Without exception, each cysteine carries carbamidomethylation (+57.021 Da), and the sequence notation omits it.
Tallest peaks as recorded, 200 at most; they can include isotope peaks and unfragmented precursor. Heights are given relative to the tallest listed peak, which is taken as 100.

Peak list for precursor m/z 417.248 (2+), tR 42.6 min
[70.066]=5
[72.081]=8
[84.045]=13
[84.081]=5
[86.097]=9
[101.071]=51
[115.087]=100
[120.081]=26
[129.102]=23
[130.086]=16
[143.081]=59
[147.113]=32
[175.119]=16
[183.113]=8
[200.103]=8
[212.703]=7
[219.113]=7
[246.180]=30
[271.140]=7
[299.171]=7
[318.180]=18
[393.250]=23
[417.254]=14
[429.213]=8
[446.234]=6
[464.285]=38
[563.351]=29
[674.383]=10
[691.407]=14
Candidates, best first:
1. AAQVAFVK, 99%
Molecular formula: C39H64N10O10
Calculated monoisotopic mass: 832.4807 Da
Intensity explained: 88%
Bond coverage: 6 of 7
Order taken from the database: none
Annotated peaks: 72.081 (immonium V), 84.045 (immonium Q-NH3), 84.081 (immonium K-NH3), 101.071 (immonium Q), 115.087 (a2), 120.081 (immonium F), 129.102 (y1-H2O), 130.086 (y1-NH3), 143.081 (b2), 147.113 (y1), 200.103 (int AQ), 219.113 (int AF), 246.180 (y2), 271.140 (b3), 299.171 (int AQV), 318.180 (int VAF), 393.250 (y3), 464.285 (y4), 563.351 (y5), 674.383 (y6-NH3), 691.407 (y6)

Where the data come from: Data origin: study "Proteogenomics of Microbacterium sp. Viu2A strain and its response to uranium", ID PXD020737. The sample under study is from Microbacterium sp. Shotgun proteomics of the bacterium Microbacterium sp. Viu2A exposed to 10 µM uranyl nitrate versus an unexposed control. Cells were sampled 30 min, 4 h and 24 h after exposure, and proteins were identified against a database derived from the strain's complete genome. The protease here was trypsin. The peptides were measured on Q Exactive HF.